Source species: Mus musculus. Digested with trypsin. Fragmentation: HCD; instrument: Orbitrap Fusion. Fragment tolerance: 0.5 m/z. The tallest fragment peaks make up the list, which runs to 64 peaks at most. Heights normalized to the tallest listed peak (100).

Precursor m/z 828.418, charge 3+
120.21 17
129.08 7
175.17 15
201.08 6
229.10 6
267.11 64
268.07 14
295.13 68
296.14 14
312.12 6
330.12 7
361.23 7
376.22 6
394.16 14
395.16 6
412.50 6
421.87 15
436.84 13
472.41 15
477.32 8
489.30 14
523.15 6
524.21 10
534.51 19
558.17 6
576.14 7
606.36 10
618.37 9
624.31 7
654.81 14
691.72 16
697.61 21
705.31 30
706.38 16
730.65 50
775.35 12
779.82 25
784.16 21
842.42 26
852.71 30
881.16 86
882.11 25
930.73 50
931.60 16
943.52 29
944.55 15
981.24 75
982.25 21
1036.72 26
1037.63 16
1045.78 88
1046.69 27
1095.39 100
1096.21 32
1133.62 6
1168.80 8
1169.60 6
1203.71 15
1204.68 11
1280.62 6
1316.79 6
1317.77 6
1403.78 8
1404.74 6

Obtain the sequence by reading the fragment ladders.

The precursor's neutral mass is 2482.232 Da, given m/z 828.418 and charge 3+.

We read the y series from the C-terminus, starting from water plus a proton (19.018):
y1 175.17: +156.15 = R
y? 361.23: +186.06 = a gap (could be W, or A + D, or E + G, or S + V, in either order)
y? 489.30: +128.07 = K/Q
y? 618.37: +129.07 = E
y? 705.31: +86.94 = S
y? 842.42: +137.11 = H
y? 943.52: +101.10 = T
y? 1203.71: +260.19 = a gap (could be E + M, or F + L/I, or L/I + M(+15.99), or P + Y, in either order)
y? 1316.79: +113.08 = L/I
y? 1403.78: +86.99 = S
Last y ion to MH+: 1079.46 = a gap of unknown composition

We read the b series from the N-terminus, starting from a proton (1.007):
b2 295.13: +294.12 = a gap (could be F + F, or F + M(+15.99), or M + Y, or M(+15.99) + M(+15.99), in either order)
b3 394.16: +99.03 = V
b4 523.15: +128.99 = E
b5 624.31: +101.16 = T
b? 1280.62: +656.31 = a gap of unknown composition

The complement of y 1403.78 lies 456.16 from b 624.31: a gap of unknown composition

That gives <294.12>VET<456.16>SL<260.19>THSE(K/Q)<186.06>R; these steps do not settle the rest. L = Leu or Ile.

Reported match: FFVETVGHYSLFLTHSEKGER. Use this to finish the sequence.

FF accounts for the 294.12 gap (calc. 294.137).
VGHY accounts for the 456.16 gap (calc. 456.212).
FL accounts for the 260.19 gap (calc. 260.152).
GE accounts for the 186.06 gap (calc. 186.064).
Calculated mass 2482.228 Da; observed 2482.232 Da.

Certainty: 99%
Ion assignments: 120.21 [F immonium]; 175.17 [y1]; 267.11 [a2]; 295.13 [b2]; 361.23 [y3]; 376.22 [b3-H2O]; 394.16 [b3]; 421.87 [y7 2+]; 489.30 [y4]; 523.15 [b4]; 606.36 [b5-H2O]; 618.37 [y5]; 624.31 [b5]; 697.61 [y18 3+]; 705.31 [y6]; 706.38 [y6 isotope]; 730.65 [y19 3+]; 775.35 [y13-NH3 2+ or y13-H2O 2+]; 779.82 [y20 3+]; 784.16 [y13 2+]; 842.42 [y7]; 852.71 [y14 2+]; 881.16 [y15 2+]; 930.73 [y16 2+]; 943.52 [y8]; 944.55 [y8 isotope]; 981.24 [y17 2+]; 1036.72 [y18-H2O 2+]; 1045.78 [y18 2+]; 1095.39 [y19 2+]; 1168.80 [y20 2+]; 1203.71 [y10]; 1204.68 [y10 isotope]; 1280.62 [b11]; 1316.79 [y11]; 1403.78 [y12]; 1404.74 [y12 isotope]